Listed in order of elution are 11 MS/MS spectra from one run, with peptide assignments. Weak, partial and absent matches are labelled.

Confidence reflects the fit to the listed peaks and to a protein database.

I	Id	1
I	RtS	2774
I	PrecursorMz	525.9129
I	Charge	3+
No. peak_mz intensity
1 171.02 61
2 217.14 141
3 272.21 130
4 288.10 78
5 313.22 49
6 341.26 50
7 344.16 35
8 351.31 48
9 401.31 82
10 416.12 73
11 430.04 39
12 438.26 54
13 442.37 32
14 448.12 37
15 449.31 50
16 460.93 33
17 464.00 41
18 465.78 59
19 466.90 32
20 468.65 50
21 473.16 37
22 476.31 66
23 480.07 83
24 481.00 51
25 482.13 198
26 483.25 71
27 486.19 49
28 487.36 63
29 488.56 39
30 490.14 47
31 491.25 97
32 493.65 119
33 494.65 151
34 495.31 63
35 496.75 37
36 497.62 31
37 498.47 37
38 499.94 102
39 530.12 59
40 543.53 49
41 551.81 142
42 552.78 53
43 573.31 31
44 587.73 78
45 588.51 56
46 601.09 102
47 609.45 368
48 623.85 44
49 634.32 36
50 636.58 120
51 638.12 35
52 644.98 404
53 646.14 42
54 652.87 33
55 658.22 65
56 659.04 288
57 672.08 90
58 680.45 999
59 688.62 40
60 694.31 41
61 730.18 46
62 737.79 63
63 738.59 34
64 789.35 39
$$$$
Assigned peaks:
- y2, 272.21
- y3, 401.31
- y9^2+, 551.81
- y10^2+, 609.45
- y11^2+, 644.98
- y12^2+, 680.45
- b2, 217.14
- b3, 288.10
Assignment: TDAADATDDK[Carbamyl]KEPR
ID confidence: 0.55
Competing matches: TDAADATDDKK[Carbamyl]EPR (confidence 0.30)
These differ only in where the modification sits.
Protein match: Hydroquinone glucosyltransferase, putative, expressed (HGT_1, A0A9R1JR98)

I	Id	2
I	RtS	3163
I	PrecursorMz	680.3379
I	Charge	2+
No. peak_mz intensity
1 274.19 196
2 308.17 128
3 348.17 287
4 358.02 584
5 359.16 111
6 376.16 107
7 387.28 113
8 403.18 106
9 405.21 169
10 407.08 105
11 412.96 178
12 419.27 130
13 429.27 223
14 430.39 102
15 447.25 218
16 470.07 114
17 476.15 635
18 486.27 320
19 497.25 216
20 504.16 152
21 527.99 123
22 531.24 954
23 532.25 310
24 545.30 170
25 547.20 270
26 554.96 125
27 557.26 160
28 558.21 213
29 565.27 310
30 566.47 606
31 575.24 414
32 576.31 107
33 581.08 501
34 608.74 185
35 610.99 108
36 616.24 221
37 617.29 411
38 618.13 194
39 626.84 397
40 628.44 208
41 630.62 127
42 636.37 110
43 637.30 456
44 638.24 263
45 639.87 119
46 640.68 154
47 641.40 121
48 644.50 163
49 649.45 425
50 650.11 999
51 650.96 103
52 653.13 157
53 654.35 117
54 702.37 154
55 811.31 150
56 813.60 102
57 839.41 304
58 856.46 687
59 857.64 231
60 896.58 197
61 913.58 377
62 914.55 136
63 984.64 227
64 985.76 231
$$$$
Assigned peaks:
- y2, 274.19
- y3, 403.18
- y5, 531.24
- y6, 702.37
- y8, 856.46
- y9, 913.58
- y10, 984.64
- y11^2+, 566.47
- b3, 376.16
- b4, 447.25
- b5, 504.16
- b4-H2O, 429.27
- b5-H2O, 486.27
- a3, 348.17
- a4, 419.27
- y5 isotope, 532.25
- y8 isotope, 857.64
- y9 isotope, 914.55
Assignment: EVM[Oxidation]AGPGK[Carbamyl]GAEVR
ID confidence: 0.90
Theoretical neutral mass: 1358.6612 Da
Mass error: -0.0 ppm
Residues whose order the peaks leave open: E1-V2, P6-G7, G9-A10, V12-R13

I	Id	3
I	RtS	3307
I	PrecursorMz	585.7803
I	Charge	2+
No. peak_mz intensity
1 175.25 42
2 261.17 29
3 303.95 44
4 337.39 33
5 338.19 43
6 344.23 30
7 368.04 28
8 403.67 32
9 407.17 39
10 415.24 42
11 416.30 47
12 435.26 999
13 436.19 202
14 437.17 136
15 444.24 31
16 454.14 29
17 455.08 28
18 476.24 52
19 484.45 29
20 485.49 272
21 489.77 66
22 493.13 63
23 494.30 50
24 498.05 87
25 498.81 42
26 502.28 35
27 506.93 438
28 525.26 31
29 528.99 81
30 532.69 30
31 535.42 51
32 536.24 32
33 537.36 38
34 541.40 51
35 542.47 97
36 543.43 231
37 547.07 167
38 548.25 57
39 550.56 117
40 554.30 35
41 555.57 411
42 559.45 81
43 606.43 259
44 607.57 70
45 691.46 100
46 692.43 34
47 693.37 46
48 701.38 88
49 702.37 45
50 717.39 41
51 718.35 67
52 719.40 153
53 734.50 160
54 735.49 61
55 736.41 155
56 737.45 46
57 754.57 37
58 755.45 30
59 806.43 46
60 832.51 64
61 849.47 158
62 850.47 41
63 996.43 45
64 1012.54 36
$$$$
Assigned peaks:
- y1, 175.25
- y2, 338.19
- y3, 435.26
- y4, 606.43
- y5, 734.50
- y6, 849.47
- y7, 1012.54
- y7^2+, 506.93
- y8^2+, 550.56
- b6, 736.41
- b8, 996.43
- y5-NH3, 717.39
- y6-NH3, 832.51
- b6-H2O, 718.35
- b6-NH3, 719.40
- y3 isotope, 436.19
- y4 isotope, 607.57
- y5 isotope, 735.49
- b6 isotope, 737.45
- y6 isotope, 850.47
Assignment: ASYDQK[Carbamyl]PYR
ID confidence: 0.90
Theoretical neutral mass: 1169.5465 Da
Mass error: -0.4 ppm
Residues whose order the peaks leave open: none

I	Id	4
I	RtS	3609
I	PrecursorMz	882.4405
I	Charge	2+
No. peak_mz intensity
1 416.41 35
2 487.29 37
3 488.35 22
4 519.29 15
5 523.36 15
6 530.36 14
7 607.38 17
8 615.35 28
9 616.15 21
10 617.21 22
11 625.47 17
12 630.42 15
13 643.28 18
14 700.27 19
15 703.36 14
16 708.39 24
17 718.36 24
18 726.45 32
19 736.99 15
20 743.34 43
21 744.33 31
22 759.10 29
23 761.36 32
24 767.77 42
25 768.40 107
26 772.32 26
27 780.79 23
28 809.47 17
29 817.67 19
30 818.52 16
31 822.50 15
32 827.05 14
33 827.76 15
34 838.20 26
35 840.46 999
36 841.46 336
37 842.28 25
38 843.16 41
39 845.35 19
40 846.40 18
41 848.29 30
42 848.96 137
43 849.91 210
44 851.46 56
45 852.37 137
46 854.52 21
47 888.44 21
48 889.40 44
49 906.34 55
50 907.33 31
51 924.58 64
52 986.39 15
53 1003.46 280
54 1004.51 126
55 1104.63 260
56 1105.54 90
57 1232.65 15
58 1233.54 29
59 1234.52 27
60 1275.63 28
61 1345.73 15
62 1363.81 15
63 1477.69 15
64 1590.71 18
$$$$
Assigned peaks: no assignments
Assignment: unknown

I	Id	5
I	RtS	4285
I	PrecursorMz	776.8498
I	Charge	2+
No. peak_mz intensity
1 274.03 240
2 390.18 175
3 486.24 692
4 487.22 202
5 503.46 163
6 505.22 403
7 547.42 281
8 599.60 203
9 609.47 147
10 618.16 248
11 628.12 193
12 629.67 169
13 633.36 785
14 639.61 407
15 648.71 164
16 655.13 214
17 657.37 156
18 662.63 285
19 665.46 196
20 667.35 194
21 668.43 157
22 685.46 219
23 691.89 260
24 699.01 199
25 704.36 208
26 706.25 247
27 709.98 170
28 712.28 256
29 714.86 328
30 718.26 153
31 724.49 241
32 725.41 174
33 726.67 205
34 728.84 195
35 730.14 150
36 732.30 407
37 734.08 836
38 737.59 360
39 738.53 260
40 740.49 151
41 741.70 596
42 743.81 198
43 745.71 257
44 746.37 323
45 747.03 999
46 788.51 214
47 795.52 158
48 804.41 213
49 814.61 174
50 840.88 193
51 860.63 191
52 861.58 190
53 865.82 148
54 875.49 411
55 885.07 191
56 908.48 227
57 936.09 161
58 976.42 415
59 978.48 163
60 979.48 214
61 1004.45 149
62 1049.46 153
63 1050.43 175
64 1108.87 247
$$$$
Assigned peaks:
- y2, 274.03
- y4, 486.24
- y5, 633.36
- y6, 732.30
- y8, 976.42
- y11^2+, 712.28
- b8-H2O, 1049.46
- b8-NH3, 1050.43
- y4 isotope, 487.22
Assignment: EEFK[Carbamyl]DEVM[Oxidation]PDVR
ID confidence: 0.75

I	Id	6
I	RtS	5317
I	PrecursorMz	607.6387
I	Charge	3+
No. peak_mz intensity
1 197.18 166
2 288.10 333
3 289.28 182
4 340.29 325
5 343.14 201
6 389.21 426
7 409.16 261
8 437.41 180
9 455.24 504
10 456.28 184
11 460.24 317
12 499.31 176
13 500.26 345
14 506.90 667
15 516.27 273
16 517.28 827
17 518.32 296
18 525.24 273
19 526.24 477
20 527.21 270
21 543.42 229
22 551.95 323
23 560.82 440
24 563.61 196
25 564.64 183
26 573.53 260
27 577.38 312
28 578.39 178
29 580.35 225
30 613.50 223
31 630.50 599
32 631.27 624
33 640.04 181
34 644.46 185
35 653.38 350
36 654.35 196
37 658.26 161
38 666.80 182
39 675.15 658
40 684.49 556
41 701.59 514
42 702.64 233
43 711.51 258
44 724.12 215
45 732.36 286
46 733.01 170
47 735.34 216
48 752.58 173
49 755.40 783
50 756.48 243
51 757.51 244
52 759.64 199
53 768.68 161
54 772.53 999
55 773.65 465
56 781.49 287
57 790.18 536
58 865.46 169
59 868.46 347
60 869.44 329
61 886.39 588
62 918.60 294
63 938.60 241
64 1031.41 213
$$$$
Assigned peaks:
- y3, 389.21
- y4, 517.28
- y5, 630.50
- y6, 701.59
- y7, 772.53
- y12^2+, 675.15
- y13^2+, 732.36
- y14^2+, 790.18
- b8, 886.39
- b10^2+, 560.82
- b14^2+, 752.58
- y4-H2O, 499.31
- y5-NH3, 613.50
- b4-H2O, 455.24
- b10-H2O^2+, 551.95
- b9^2+ or y9^2+, 525.24
- b4-H2O isotope, 456.28
- y4 isotope, 518.32
- y6 isotope, 702.64
- y7 isotope, 773.65
Assignment: EIDDADNLYAAIQAK[Carbamyl]K
ID confidence: 0.90
Theoretical neutral mass: 1819.8952 Da
Mass error: -0.5 ppm
Residues whose order the peaks leave open: E1-I2, A5-L8, K15-K16

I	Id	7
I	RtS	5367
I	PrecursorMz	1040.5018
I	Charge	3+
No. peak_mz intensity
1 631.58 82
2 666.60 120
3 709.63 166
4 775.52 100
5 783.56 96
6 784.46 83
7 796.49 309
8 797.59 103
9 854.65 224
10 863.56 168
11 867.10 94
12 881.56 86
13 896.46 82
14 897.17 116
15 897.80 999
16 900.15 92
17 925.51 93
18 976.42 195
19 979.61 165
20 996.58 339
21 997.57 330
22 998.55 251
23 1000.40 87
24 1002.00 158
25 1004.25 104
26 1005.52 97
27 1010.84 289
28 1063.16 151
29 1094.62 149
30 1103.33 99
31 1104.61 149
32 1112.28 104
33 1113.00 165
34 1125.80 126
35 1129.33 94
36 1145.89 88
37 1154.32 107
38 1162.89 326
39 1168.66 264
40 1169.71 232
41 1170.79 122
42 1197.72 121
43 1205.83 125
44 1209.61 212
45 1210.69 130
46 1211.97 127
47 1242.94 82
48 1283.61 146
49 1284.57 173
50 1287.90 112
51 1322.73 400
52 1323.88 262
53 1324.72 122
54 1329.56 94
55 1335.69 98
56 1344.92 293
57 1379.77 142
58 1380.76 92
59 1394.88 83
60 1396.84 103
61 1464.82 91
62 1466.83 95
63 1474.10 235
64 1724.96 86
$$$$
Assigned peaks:
- y6, 796.49
- y8, 996.58
- y10, 1168.66
- y11, 1283.61
- y12, 1396.84
- y21^2+, 1205.83
- b9, 1094.62
- b10, 1209.61
- b11, 1322.73
- b12, 1379.77
- b20^2+, 1112.28
- b21^2+, 1162.89
- b23^2+, 1287.90
- b20-H2O^2+, 1103.33
- y6 isotope, 797.59
- y10 isotope, 1169.71
- b10 isotope, 1210.69
- b11 isotope, 1323.88
- b12 isotope, 1380.76
Assignment: AVYVNYRDLDLGTNELDGDVTSYEK[Carbamyl]AR
ID confidence: 0.90
Theoretical neutral mass: 3118.4843 Da
Mass error: -0.2 ppm
Residues whose order the peaks leave open: A1-Y6, R7-L9, T13-E15, G18-D19, S22-Y23, E24-R27

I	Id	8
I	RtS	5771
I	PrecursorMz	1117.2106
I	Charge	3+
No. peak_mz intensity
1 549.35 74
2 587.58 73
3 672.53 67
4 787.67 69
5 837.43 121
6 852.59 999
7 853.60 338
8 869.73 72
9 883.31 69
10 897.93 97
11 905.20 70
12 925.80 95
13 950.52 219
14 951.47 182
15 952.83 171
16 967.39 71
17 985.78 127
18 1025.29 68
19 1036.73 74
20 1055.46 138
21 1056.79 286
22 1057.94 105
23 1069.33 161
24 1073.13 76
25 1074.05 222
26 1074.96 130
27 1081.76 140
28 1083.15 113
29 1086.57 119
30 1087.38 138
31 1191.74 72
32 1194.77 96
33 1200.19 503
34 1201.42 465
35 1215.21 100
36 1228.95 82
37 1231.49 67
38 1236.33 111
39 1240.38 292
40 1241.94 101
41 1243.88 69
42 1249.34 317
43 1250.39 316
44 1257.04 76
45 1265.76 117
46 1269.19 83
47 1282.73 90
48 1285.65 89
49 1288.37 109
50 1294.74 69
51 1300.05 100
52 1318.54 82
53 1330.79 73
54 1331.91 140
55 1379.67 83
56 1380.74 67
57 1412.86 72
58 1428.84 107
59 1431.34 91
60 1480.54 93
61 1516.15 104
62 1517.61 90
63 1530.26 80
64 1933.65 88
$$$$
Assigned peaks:
- y5, 587.58
- y8, 852.59
- y10, 1056.79
- y19^2+, 985.78
- y23^2+, 1200.19
- y24^2+, 1257.04
- b8, 837.43
- b9, 950.52
- b11, 1194.77
- b12, 1265.76
- b13, 1379.67
- b24^2+, 1249.34
- b28^2+, 1431.34
- y13-NH3, 1282.73
- y21-H2O^2+, 1069.33
- b24-H2O^2+, 1240.38
- y8 isotope, 853.60
- y10 isotope, 1057.94
- b13 isotope, 1380.74
Assignment: IDHVDISGLPM[Oxidation]ANPDLETDGGEGFPPAVEALR picked at isotope +1
ID confidence: 0.85
Theoretical neutral mass: 3347.5980 Da
Protein match: NAD(P)H dehydrogenase (quinone) (LOC123057941, A0A3B6EDL2)
Residues whose order the peaks leave open: I1-G8, P10-M11, P14-E22, G23-F24, P25-A27, E29-R32

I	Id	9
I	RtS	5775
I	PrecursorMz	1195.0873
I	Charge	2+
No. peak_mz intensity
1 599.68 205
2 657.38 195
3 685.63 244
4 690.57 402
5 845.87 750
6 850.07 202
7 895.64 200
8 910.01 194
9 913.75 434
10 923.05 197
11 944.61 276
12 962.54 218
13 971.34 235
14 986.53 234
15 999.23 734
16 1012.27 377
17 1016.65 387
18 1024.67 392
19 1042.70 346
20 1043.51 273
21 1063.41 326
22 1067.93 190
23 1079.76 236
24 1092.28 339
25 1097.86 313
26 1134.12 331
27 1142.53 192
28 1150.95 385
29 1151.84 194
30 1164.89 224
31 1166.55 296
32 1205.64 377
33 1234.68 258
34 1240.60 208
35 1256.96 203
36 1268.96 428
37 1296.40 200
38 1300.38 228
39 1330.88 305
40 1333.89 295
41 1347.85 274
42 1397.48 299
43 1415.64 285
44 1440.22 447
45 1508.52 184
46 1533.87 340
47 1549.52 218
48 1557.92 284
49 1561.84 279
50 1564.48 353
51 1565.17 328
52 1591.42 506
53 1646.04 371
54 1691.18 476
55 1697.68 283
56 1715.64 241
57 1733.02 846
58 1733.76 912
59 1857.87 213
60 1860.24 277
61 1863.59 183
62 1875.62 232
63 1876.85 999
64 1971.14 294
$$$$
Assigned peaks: no assignments
Assignment: unknown

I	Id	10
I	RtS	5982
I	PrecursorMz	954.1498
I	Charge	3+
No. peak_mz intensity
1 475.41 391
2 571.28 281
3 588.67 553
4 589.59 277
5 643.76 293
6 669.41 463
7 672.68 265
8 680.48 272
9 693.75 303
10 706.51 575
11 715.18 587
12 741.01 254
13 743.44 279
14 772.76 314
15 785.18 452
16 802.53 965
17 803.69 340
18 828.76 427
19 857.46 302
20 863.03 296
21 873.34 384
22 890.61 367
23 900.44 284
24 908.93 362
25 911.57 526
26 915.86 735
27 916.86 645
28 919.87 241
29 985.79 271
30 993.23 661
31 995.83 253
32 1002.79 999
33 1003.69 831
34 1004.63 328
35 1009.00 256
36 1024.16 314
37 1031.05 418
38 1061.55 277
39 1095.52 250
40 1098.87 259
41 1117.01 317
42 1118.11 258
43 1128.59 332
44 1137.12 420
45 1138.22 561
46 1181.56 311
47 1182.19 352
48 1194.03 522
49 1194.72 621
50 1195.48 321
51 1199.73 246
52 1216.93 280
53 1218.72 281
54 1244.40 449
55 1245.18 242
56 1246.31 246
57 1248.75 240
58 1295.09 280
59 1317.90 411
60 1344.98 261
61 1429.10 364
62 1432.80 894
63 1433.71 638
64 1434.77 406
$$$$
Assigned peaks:
- y3, 475.41
- y4, 588.67
- y6, 802.53
- y7, 915.86
- y8, 1002.79
- y12, 1429.10
- y12^2+, 715.18
- y13^2+, 772.76
- y20^2+, 1181.56
- b11, 1216.93
- b12, 1317.90
- b13, 1432.80
- b21^2+, 1137.12
- b22^2+, 1194.03
- y8-NH3, 985.79
- y9-NH3, 1098.87
- b11-NH3, 1199.73
- y4 isotope, 589.59
- y6 isotope, 803.69
- b13 isotope, 1433.71
Assignment: TLDGIQIEM[Oxidation]QATDPSEISLDVIK[Carbamyl]ER
ID confidence: 0.90
Theoretical neutral mass: 2859.4172 Da
Mass error: +3.6 ppm
Residues whose order the peaks leave open: T1-I5, Q6-A11, P14-I17, D20-V21, K23-R25

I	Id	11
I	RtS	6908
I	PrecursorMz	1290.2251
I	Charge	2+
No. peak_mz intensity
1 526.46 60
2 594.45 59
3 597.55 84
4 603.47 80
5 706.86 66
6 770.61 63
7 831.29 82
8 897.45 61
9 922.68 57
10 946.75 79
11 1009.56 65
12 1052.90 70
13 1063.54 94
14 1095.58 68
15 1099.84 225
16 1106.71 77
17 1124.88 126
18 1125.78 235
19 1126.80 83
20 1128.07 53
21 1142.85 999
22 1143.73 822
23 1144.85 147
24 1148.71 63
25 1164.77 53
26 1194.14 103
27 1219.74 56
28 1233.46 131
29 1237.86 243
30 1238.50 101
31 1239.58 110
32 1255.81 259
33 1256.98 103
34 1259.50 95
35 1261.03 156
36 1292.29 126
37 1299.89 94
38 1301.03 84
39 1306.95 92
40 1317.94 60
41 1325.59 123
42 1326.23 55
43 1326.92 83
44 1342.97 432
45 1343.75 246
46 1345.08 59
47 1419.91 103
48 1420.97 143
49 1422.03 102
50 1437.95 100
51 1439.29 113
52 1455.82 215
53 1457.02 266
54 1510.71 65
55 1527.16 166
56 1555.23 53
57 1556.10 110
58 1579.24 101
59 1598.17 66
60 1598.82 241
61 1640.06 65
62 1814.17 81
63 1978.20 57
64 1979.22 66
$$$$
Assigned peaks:
- y5, 603.47
- y10, 1142.85
- y11, 1255.81
- y12, 1342.97
- y13, 1455.82
- y14, 1527.16
- y15, 1598.17
- b9, 770.61
- b14, 1237.86
- b16, 1437.95
- y10-NH3, 1125.78
- b13-H2O, 1106.71
- b14-H2O, 1219.74
- b15-H2O, 1306.95
- b16-H2O, 1419.91
- a7, 526.46
- b13 or y10-H2O, 1124.88
- y10-NH3 isotope, 1126.80
- y10 isotope, 1143.73
- y11 isotope, 1256.98
Assignment: LGGAASPSELVAALSLPASK[Carbamyl]LPFLAR
ID confidence: 0.30

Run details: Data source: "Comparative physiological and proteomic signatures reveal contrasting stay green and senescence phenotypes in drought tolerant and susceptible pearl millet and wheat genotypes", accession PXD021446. Species in the dataset: Triticum aestivum and [Pennisetum] glaucum subsp. monodii. Conditions of this sample: extract: total protein, SDS-PAGE pre-fractionated, in-gel tryptic digest. Protease used: trypsin. These are CID spectra acquired on LTQ Orbitrap Elite. MS2 resolution: low (0.5 m/z tolerance).